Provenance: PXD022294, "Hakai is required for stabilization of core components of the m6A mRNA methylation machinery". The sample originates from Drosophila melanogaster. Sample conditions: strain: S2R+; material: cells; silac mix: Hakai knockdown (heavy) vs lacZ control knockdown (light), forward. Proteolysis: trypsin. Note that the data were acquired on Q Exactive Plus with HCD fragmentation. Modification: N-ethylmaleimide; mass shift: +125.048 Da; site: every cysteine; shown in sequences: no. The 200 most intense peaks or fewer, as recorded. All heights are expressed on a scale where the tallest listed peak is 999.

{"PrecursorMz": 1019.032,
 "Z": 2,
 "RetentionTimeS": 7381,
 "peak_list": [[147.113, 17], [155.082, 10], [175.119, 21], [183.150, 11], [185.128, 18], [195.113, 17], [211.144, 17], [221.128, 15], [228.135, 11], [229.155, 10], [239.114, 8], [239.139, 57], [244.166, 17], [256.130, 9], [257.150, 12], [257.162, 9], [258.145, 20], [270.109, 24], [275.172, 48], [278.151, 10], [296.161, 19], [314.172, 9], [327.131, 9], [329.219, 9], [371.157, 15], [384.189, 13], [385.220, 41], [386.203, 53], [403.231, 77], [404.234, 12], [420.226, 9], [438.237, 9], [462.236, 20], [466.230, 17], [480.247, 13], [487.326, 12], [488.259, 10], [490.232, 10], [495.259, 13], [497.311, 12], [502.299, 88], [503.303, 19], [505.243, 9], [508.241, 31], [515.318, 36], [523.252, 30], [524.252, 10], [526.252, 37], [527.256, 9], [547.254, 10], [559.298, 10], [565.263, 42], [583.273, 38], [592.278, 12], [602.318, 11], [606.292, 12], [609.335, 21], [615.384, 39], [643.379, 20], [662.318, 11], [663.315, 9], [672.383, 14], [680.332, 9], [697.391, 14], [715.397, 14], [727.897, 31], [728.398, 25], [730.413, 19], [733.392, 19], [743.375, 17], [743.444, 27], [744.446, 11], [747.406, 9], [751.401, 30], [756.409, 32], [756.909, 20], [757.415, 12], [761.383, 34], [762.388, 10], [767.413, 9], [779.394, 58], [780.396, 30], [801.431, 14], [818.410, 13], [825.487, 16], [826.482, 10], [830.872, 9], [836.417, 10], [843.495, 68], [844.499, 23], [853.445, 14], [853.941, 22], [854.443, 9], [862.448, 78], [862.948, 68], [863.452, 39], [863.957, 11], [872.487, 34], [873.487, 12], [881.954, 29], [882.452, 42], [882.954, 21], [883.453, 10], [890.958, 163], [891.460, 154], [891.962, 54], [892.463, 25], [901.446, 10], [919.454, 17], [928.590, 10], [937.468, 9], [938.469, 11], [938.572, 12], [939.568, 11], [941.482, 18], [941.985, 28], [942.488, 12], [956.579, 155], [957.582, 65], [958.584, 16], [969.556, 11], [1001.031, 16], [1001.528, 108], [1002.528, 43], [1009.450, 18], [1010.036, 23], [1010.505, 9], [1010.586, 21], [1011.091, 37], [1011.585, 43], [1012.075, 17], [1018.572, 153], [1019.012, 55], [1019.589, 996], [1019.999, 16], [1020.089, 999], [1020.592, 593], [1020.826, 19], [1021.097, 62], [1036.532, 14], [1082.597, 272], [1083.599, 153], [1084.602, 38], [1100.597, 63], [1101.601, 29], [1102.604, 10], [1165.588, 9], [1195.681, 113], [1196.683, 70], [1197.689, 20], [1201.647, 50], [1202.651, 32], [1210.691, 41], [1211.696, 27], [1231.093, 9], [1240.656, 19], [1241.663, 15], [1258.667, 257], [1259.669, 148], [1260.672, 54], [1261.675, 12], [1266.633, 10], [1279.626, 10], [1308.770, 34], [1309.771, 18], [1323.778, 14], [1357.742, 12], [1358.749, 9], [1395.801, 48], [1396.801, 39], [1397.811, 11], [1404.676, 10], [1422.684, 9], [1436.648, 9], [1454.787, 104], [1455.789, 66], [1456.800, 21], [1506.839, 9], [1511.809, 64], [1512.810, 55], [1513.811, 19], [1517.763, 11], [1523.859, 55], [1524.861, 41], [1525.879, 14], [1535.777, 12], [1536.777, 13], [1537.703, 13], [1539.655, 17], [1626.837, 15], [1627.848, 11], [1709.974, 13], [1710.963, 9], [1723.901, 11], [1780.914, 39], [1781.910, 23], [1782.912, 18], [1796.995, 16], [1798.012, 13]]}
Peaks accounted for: nothing assigned
Plausible peptides: no reliable match
Measured neutral mass: 2036.049 Da